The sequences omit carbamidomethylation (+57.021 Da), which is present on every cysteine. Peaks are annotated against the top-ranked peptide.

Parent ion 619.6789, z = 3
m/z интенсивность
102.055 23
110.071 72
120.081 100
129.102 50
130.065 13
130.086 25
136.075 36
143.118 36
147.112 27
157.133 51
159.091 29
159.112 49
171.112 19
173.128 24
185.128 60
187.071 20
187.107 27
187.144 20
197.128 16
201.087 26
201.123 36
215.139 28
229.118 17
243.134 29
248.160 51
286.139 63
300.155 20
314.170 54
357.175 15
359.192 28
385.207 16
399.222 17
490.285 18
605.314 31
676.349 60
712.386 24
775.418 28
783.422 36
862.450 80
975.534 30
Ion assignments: 147.112 -> y(1)+; 248.160 -> y(2)+; 490.285 -> y(4)+; 605.314 -> y(5)+; 676.349 -> y(6)+; 775.418 -> y(7)+; 862.450 -> y(8)+; 975.534 -> y(9)+; 185.128 -> b(2)+; 314.170 -> b(3)+; 712.386 -> b(7)+; 783.422 -> b(8)+; 129.102 -> y(1)-H2O+; 130.086 -> y(1)-NH3+; 359.192 -> y(3)-H2O+; 157.133 -> a(2)+; 143.118 -> internal AV-CO; 159.112 -> internal SV-CO; 171.112 -> internal AV; 173.128 -> internal LS-CO; 187.071 -> internal DA; 187.107 -> internal SV; 201.087 -> internal AE; 201.123 -> internal LS; 215.139 -> internal EI-CO; 229.118 -> internal DL; 243.134 -> internal EI; 286.139 -> internal AVD; 300.155 -> internal ADL; 357.175 -> internal AVDA; 385.207 -> internal AEIA; 399.222 -> internal IAVD; 102.055 -> imm E
Leading candidate: LAEIAVDAVLSVADLETK
Certainty: 99%
Other candidates: none
Formula: C82H141N19O29 | Explained intensity: 80% | Backbone bonds with an ion: 12 of 17 | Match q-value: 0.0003 | Protein: T-complex protein 1 subunit epsilon (Bma-cct-5, A0A4E9F855) | Position in protein: 186-203 | Taxon: Brugia malayi | Observed mass: 1856.015 Da | Order not fixed by the main ion series: L1-A2, I4-D7, L15-E16

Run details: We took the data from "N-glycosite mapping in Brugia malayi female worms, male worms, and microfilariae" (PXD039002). Material from Brugia malayi was analysed. Conditions of this sample: material: microfilariae; time: microfilariae; treatment: PNGase F deglycosylation in 18O water; extract: total tryptic peptides (no enrichment). Enzymatic digestion was performed using trypsin. Spectra from Q Exactive, fragmentation method HCD.